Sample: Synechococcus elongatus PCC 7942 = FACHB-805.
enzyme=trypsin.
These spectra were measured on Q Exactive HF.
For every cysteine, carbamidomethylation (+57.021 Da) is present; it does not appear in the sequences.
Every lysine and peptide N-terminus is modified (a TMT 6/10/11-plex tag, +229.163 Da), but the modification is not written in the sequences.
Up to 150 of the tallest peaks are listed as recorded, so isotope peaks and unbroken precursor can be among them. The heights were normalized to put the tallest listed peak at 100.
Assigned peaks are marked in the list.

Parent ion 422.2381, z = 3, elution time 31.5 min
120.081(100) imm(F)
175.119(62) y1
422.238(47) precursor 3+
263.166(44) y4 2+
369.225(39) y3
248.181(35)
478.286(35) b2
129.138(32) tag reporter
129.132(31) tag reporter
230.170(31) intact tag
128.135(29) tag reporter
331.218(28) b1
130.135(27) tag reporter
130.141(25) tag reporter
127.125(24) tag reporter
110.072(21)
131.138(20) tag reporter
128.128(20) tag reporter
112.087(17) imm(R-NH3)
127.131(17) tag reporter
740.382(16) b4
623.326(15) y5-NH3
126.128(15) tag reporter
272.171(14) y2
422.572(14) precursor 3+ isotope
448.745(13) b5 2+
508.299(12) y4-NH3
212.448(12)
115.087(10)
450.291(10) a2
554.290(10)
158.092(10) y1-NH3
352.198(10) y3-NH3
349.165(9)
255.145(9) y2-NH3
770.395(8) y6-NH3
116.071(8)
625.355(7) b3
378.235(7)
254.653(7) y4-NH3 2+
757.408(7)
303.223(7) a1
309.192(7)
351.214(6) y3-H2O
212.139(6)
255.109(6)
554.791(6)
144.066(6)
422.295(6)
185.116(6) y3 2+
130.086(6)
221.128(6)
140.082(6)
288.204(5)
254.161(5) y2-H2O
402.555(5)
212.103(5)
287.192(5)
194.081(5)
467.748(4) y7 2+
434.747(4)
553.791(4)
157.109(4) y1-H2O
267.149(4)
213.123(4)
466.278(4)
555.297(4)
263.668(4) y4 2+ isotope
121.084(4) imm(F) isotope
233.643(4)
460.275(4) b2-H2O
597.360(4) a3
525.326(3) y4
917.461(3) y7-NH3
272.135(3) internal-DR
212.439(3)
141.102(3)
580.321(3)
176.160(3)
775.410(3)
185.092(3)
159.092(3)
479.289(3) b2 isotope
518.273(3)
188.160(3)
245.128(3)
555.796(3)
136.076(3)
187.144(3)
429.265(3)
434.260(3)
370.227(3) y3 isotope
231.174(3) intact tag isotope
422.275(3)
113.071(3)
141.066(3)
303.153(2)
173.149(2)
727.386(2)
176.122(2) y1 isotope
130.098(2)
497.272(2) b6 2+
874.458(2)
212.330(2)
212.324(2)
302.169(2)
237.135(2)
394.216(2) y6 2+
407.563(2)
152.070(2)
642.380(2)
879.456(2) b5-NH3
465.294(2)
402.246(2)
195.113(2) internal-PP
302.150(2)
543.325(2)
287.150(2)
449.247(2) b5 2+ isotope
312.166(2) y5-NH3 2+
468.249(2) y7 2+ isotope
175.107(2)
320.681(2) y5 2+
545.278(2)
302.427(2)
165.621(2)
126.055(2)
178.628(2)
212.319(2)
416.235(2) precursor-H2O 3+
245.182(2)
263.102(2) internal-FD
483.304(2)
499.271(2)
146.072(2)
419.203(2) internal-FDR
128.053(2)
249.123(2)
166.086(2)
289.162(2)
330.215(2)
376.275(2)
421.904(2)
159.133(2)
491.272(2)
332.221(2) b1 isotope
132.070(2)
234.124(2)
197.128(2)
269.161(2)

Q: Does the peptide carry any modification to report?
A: None.

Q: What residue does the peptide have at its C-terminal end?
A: It is arginine (R).

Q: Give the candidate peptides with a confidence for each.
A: TFFDRPPR
Confidence: very high
Competing matches: none found

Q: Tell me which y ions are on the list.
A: y1, y2, y3, y4, y5, y6 and y7.